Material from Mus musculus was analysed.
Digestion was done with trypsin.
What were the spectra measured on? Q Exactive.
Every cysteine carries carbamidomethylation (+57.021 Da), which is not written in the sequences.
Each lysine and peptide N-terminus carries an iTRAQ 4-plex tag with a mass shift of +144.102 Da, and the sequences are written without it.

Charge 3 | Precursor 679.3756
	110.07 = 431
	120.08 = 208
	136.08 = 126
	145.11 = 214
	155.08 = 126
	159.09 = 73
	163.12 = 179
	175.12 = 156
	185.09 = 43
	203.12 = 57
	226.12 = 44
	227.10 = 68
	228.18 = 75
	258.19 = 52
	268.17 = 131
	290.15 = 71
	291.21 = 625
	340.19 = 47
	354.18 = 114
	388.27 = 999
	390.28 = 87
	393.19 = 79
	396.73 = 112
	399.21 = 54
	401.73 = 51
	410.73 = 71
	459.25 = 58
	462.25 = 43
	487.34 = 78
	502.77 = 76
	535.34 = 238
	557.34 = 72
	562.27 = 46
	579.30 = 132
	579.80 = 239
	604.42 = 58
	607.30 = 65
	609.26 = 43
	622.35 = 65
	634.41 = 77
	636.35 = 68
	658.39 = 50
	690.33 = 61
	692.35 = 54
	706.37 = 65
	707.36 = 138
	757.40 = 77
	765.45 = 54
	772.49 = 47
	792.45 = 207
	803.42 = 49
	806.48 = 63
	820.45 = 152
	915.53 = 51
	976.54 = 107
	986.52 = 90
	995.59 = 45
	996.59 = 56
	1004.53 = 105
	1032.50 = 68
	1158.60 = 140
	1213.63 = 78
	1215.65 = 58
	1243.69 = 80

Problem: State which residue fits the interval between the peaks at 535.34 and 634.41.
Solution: It works out to 99.07, which fits valine (V) (residue mass 99.07).

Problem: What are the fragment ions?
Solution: y1 291.21, y2 388.27, y3 535.34, y4 634.41, y5 765.45, b3 579.30, b3(2+) 290.15, b4 707.36, b4(2+) 354.18, b5 820.45, b5(2+) 410.73, b6(2+) 459.25, b7 1004.53, b7(2+) 502.77, b9 1158.60, b9(2+) 579.80, b10(2+) 636.35, b3-NH3 562.27, b4-NH3 690.33, b5-NH3 803.42, b7-H2O 986.52, a5 792.45, a7 976.54, int. PG 155.08, int. PS 185.09, int. PGL 268.17, int. PGLM 399.21, immonium F 120.08, immonium Y 136.08, whole tag 145.11

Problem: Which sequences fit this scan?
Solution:
* YRDQIPSPGLMVFPK (confident)